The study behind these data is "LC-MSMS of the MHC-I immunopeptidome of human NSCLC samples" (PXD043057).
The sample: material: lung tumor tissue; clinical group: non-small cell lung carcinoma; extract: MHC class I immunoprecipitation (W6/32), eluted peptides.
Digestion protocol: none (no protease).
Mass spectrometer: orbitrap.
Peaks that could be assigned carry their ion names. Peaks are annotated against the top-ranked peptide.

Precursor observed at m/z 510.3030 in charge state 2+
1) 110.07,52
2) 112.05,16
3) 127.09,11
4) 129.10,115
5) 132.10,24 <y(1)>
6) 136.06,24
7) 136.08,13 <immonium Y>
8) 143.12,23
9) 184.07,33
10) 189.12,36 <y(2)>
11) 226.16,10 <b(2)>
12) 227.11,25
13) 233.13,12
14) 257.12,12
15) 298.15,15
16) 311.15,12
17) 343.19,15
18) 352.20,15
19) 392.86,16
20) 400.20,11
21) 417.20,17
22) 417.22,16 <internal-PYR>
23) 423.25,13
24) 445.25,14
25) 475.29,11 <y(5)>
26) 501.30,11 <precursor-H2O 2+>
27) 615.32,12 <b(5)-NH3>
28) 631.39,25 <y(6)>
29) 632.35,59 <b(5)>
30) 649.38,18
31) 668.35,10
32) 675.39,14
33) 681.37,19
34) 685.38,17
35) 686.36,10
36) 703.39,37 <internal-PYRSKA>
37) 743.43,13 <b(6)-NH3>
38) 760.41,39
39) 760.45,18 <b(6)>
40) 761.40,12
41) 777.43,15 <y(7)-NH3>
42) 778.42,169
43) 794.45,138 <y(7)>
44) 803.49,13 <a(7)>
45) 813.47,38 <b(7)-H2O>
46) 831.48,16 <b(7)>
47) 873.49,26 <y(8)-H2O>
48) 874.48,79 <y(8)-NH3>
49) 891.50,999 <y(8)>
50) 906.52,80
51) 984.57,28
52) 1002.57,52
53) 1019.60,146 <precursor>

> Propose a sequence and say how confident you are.
KPYRSKAGL (99%)

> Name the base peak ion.
That peak, m/z 891.50, is y(8): the last 8 residues (PYRSKAGL), charge 1+.